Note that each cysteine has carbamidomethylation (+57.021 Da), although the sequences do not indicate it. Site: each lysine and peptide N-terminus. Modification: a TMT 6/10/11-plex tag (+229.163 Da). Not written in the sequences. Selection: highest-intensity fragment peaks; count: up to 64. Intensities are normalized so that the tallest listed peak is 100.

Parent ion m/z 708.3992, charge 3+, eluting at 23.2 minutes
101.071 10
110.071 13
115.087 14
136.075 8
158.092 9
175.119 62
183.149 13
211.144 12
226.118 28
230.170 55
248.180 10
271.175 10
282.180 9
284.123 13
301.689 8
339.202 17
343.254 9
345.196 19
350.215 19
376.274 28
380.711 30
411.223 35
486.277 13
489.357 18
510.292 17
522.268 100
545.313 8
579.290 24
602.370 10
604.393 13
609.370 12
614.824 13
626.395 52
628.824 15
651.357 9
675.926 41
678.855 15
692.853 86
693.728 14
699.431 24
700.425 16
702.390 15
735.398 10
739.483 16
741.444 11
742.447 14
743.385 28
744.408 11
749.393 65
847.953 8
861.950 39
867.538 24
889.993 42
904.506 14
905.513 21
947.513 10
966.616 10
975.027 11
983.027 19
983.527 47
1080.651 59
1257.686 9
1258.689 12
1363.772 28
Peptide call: DATSRPADNVQIPQLIR (confidence 0.99)
Chemical formula: C88[13C]4H156N27[15N]O29; Mass error: +2.8 ppm; Backbone bonds with an ion: 9 of 16; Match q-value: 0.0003; Organism: Gallus gallus; Order not shown by the fragments: A2-R5, P6-D8, P13-Q14
What each peak is:
* 175.119 = y1 +R
* 626.395 = y5
* 739.483 = y6 +I
* 867.538 = y7 +Q
* 966.616 = y8 +V
* 1080.651 = y9 +N
* 1363.772 = y12 +PAD
* 889.993 = y16++
* 345.196 = b1 +D
* 380.711 = b5++
* 522.268 = b8++ +PAD
* 579.290 = b9++ +N
* 628.824 = b10++ +V
* 692.853 = b11++ +Q
* 749.393 = b12++ +I
* 861.950 = b14++ +PQ
* 975.027 = b16++ +LI
* 158.092 = y1-NH3
* 271.175 = y2-NH3
* 609.370 = y5-NH3
* 743.385 = b5-NH3
* 702.390 = prec-H2O+++
* 183.149 = internal IP-CO
* 211.144 = internal IP
* 226.118 = internal PQ
* 284.123 = internal PAD
* 339.202 = internal QIP
* 101.071 = immonium Q
* 230.170 = cleaved tag

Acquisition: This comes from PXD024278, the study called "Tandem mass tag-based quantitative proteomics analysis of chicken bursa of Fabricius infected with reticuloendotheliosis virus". The sample derives from Gallus gallus. The sample: strain: specific-pathogen-free chicken; material: bursa of Fabricius; fraction: 5. The digestion used trypsin. MS instrument: Q Exactive Plus | fragmentation: HCD.